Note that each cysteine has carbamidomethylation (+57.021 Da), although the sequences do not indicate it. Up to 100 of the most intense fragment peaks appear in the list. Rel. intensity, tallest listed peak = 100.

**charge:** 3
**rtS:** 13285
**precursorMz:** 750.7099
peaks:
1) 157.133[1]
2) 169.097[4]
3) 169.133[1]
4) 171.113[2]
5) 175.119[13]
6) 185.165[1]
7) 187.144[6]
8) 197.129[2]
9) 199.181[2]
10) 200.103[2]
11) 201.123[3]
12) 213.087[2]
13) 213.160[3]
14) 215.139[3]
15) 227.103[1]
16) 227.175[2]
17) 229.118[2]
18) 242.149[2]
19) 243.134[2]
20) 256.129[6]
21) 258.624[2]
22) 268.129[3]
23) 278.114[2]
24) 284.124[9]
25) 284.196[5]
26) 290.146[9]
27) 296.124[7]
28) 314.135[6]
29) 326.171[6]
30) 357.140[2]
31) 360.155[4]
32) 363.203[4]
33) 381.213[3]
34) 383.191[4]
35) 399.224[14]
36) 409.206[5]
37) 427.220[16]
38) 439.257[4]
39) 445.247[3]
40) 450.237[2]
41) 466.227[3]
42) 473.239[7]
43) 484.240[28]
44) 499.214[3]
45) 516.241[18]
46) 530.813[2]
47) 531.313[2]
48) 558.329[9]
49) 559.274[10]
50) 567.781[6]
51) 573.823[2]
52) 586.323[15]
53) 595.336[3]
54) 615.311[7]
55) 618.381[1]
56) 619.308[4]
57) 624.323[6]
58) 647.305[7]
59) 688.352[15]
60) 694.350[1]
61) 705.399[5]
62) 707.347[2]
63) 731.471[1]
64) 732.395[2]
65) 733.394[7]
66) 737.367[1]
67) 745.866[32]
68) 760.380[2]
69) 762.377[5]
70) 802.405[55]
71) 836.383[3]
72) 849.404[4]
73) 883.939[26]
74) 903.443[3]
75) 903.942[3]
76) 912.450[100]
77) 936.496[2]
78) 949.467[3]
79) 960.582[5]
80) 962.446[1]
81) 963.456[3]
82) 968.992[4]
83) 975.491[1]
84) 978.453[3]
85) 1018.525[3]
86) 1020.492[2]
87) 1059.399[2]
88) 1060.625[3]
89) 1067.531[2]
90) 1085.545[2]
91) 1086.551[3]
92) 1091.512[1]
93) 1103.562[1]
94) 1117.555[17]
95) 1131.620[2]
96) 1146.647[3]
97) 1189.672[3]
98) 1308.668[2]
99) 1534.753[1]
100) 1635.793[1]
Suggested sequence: [-17.0265]-QTTLGYIDQLRESFVPEDR, 99%
Mods: cyclisation to pyroglutamate on the N-terminus
Chemical formula: C99H152N26O34
Precursor mass error: +5.1 ppm
Bonds covered: 16 of 18
Order not fixed by the main ion series: Q1-T2, P16-E17
Fragment ions: 169.13 -> internal VP-CO; 171.11 -> internal LG; 175.12 -> y1; 187.14 -> internal TL-CO; 197.13 -> internal VP; 201.12 -> internal ID-CO; 213.09 -> b2; 215.14 -> internal TL; 227.10 -> internal PE; 229.12 -> internal ID; 242.15 -> internal QL; 258.62 -> y4++; 290.15 -> y2; 296.12 -> b3-H2O; 314.14 -> b3; 326.17 -> internal VPE; 399.22 -> a4; 409.21 -> b4-H2O; 427.22 -> b4; 466.23 -> b5-H2O; 473.24 -> internal FVPE; 484.24 -> b5; 499.21 -> y4-NH3; 516.24 -> y4; 567.78 -> y9++; 615.31 -> y5; 619.31 -> a6; 624.32 -> y10++; 647.31 -> b6; 688.35 -> y11++; 745.87 -> y12++; 762.38 -> y6; 802.41 -> y13++; 849.40 -> y7; 883.94 -> y14++; 903.44 -> y15-H2O++; 903.94 -> y15-NH3++; 912.45 -> y15++; 968.99 -> y16++; 978.45 -> y8; 1635.79 -> b14

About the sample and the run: Conditions of this sample: organism: Synechococcus; treatment: cyanophage infection. Protein cleavage by trypsin. Instrument: Q Exactive (fragmentation by HCD).